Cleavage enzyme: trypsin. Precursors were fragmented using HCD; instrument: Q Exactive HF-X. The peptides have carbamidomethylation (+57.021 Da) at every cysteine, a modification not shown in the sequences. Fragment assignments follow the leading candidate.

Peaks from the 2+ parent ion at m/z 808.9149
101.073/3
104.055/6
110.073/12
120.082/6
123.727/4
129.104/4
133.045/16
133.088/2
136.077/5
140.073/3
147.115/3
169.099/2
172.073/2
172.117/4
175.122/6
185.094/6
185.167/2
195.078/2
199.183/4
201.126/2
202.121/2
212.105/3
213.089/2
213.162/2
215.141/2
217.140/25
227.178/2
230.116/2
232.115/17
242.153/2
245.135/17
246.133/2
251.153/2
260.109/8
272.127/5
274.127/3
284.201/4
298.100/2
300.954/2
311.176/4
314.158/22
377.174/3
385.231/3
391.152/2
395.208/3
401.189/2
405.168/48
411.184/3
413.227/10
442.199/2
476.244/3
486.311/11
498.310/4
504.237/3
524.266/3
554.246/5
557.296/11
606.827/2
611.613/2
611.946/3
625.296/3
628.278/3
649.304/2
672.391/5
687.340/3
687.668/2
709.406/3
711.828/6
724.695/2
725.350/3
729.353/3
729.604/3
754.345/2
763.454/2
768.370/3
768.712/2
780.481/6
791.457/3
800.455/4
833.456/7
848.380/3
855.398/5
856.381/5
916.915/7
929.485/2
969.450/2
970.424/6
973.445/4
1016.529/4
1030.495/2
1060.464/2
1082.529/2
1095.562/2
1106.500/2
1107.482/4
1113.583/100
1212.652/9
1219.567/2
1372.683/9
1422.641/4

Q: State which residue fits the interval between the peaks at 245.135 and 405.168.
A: The match is cysteine (C) with carbamidomethylation: gap 160.033, residue mass 160.031.

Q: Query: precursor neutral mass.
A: By the relation M = (m/z − 1.00728) × 2, M is 1615.815 Da.

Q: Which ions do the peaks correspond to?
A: y1 +R = 175.122; y4 +PTI = 486.311; y5 +W = 672.391; y6 +Q = 800.455; y8 +SE = 1016.529; y9 +P = 1113.583; y9(2+) = 557.296; y10 +V = 1212.652; y10(2+) = 606.827; y11 +C = 1372.683; b2 +MI = 245.135; b3 +C = 405.168; b4 +V = 504.237; a2 = 217.140; a3 = 377.174; a4 = 476.244; internal-PS = 185.094; internal-TI = 215.141; internal-CV-CO = 232.115; internal-CV = 260.109; internal-IC = 274.127; internal-PSEQ = 442.199; internal-PSEQW = 628.278; Imm-Q = 101.073; Imm-M = 104.055; Imm-C(cam) = 133.045

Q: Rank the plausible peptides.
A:
  MICVPSEQWPTIR - very high, 99%

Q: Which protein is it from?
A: DNA-directed DNA polymerase (dnaX, A0AAW9KB33, Carnobacterium maltaromaticum), residues 522 to 534.

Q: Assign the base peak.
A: m/z 1113.583 is y9: the last 9 residues (PSEQWPTIR), charge 1+.

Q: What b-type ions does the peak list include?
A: b2, b3 and b4.